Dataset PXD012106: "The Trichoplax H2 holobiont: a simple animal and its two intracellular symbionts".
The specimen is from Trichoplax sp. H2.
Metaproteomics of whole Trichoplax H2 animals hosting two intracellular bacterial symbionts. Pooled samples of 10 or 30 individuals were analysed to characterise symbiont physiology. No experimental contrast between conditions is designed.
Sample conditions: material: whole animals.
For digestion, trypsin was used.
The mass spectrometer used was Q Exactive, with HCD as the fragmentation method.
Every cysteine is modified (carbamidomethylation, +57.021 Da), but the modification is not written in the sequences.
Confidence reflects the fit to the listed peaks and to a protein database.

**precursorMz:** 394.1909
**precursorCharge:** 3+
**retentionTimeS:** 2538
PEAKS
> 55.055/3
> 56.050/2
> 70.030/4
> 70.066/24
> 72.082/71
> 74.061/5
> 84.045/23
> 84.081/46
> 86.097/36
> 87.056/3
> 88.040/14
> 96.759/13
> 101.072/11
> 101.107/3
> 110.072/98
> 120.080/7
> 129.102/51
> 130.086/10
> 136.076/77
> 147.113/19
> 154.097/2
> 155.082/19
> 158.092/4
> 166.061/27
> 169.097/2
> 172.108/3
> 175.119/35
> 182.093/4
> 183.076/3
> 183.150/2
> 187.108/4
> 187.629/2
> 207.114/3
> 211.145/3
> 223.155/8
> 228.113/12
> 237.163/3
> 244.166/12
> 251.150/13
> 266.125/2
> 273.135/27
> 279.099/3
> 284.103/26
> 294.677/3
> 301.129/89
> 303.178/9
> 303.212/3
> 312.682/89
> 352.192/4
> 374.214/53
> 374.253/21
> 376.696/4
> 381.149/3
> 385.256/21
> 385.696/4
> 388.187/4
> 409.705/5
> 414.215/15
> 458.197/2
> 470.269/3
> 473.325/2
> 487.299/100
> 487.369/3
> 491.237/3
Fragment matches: imm Y = 136.08; imm V = 72.08; imm K-NH3 = 84.08; y(1) = 175.12; imm Q-NH3 = 84.05; y(3) = 374.25; imm D = 88.04; a(1) = 101.07; y(7)++ = 409.71; y(6)++ = 352.19; prec-H2O+++ = 388.19; y(1)-NH3 = 158.09; b(2)-H2O = 182.09; y(4)++ = 237.16; b(2)-NH3 = 183.08; y(2) = 303.21; y(5)++ = 294.68; a(2) = 172.11; imm K = 101.11; y(8)++ = 491.24; y(4) = 473.33; y(3)++ = 187.63
Hits: {"QAYDDDVAKR": "confident"}
Mods: none | Elemental formula: C49H77N15O19 | Monoisotopic mass: 1179.5520 Da | Explained intensity: 29% | Cleavages seen: 8 of 9 | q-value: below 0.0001 | From protein: Retinol dehydrogenase 13 (TRIADDRAFT_37121, B3RKK3) | Location: 298-307 | Residues the ladder does not order: Q1-A2